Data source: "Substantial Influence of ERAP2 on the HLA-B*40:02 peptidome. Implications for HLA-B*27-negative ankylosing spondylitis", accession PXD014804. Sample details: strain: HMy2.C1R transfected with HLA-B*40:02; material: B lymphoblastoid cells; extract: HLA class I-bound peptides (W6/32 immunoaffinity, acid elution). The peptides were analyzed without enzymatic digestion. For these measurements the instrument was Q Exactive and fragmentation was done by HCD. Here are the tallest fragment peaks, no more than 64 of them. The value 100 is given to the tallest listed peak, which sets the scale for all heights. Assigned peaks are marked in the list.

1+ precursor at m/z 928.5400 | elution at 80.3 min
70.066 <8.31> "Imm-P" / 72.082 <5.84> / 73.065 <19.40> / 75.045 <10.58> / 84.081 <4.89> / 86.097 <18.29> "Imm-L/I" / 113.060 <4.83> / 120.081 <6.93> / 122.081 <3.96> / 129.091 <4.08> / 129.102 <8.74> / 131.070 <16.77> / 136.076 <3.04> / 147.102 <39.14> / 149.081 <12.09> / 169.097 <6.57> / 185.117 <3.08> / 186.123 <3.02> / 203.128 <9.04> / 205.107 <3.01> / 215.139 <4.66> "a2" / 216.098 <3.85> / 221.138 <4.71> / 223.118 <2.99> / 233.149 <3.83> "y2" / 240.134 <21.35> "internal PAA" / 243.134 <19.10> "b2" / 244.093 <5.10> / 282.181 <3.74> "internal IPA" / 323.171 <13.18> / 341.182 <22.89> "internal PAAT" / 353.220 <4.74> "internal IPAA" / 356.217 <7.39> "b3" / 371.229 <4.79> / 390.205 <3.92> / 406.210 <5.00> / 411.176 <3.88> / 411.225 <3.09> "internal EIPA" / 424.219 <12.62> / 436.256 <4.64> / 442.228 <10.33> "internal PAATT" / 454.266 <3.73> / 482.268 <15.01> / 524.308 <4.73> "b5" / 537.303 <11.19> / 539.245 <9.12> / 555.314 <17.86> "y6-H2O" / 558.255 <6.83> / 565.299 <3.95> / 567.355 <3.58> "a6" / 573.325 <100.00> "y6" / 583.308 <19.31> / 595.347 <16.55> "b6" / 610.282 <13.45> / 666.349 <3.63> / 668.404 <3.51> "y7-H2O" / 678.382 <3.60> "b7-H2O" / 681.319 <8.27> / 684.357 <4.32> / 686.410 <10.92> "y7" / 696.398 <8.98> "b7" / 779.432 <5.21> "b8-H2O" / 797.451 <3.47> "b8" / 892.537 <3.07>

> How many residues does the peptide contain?
The peptide has 9 residues.

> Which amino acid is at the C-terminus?
Leucine or isoleucine, written L/I.

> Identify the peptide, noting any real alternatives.
1. LEIPAATTI (0.99)

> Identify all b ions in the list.
b2, b3, b5, b6, b7 and b8.

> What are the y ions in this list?
y2, y6 and y7.

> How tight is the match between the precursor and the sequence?
The expected m/z is 928.5350, making the error +5.4 ppm.